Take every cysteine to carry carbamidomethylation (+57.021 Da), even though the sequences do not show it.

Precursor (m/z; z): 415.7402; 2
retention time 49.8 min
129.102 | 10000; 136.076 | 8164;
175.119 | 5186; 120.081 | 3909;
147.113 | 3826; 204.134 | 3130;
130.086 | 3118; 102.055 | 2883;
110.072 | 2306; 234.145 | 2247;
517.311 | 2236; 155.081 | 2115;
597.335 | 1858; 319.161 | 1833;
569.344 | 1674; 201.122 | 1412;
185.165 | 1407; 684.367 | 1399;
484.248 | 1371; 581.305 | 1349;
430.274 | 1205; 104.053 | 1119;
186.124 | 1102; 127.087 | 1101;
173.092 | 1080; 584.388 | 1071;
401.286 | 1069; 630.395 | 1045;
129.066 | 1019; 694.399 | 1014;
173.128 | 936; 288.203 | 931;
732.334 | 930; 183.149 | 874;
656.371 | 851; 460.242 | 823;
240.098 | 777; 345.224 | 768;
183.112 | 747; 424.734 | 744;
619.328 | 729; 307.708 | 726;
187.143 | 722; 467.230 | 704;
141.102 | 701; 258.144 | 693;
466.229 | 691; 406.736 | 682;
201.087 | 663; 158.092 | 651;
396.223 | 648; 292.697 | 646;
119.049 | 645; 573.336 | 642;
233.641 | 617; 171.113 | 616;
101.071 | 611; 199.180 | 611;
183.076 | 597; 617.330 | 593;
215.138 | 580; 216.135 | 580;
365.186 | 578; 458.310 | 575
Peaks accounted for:
  175.119 y1
  288.203 y2
  345.224 y3
  573.336 y5
  258.144 b2
  656.371 b6
  158.092 y1-NH3
  684.367 y6-H2O
  406.736 parent-H2O++
  102.055 E immonium
Interpretation: KELDGLR [strong]
Modifications: none; Formula: C35H63N11O12; Calculated mass: 829.4658 Da; Precursor mass error: +0.1 ppm; Protein match: Ras-related protein Rab-15 (Rab15, Q8K386); Location: 175-181; Taxon: Mus musculus; Measured neutral mass: 829.466 Da; Order not fixed by the main ion series: K1-E2, L3-D4

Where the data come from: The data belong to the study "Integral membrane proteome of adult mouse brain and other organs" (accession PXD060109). This sample is of Mus musculus origin. Sample details: genotype: wild type; material: intestine; extract: integral membrane fraction (carbonate-extracted); time: adult. Peptides were generated by digestion with trypsin.